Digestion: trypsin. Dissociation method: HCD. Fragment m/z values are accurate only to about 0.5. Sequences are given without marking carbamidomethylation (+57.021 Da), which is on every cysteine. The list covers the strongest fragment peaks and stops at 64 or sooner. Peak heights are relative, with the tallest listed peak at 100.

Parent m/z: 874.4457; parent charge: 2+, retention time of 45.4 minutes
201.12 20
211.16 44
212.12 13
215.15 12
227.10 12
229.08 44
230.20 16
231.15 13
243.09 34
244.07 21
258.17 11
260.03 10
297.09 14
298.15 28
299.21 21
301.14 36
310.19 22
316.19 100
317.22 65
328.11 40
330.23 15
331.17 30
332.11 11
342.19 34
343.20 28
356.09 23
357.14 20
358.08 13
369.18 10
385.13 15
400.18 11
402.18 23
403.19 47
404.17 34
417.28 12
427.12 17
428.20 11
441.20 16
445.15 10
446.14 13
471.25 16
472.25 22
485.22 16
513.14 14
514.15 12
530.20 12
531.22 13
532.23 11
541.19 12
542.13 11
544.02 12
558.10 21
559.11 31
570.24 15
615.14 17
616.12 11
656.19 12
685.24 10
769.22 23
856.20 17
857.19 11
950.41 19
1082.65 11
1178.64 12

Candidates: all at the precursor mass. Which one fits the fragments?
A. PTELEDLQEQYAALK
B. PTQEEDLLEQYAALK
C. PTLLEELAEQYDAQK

Choice A (PTELEDLQEQYAALK).

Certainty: very strong, 99%
Fragment annotation: 243.09 (y2-NH3), 260.03 (y2), 310.19 (b3-H2O), 328.11 (b3), 331.17 (y3), 385.13 (y4-NH3), 402.18 (y4), 441.20 (b4), 570.24 (b5), 685.24 (b6), 950.41 (y8), 1178.64 (y10)